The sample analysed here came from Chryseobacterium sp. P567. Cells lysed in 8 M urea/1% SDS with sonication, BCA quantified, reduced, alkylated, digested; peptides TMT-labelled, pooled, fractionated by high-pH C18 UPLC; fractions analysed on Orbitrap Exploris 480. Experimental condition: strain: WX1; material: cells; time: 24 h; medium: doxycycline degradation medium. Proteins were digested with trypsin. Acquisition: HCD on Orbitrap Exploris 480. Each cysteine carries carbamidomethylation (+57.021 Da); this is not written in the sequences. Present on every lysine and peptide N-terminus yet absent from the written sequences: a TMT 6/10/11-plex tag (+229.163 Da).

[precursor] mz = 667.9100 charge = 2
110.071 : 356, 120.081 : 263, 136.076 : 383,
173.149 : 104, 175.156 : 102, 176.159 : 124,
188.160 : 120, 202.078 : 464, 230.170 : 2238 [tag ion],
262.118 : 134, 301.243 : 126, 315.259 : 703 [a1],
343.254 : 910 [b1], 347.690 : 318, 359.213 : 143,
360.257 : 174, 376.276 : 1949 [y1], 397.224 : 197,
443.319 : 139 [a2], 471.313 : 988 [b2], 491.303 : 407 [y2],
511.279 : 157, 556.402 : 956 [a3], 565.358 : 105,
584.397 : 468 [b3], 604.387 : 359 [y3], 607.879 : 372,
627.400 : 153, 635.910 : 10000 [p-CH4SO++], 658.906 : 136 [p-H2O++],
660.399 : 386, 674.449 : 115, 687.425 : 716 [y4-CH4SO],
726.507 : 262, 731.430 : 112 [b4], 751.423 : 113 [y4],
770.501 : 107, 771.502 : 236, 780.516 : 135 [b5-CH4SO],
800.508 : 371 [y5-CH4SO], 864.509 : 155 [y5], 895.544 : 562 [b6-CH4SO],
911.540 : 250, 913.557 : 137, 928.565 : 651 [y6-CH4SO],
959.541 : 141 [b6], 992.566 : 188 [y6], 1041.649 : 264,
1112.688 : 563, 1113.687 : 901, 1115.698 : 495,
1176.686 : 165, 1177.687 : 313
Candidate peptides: {"IQIM[Oxidation]IDK": "99%"}
PTMs: oxidation on M4
Elemental formula: C54[13C]8H109N11[15N]2O16S
Theoretical neutral mass: 1333.8045 Da
Precursor mass error: +0.7 ppm
Share of listed intensity explained: 74%
Cleavages seen: 6 of 6
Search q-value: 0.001
Residues whose order the peaks leave open: none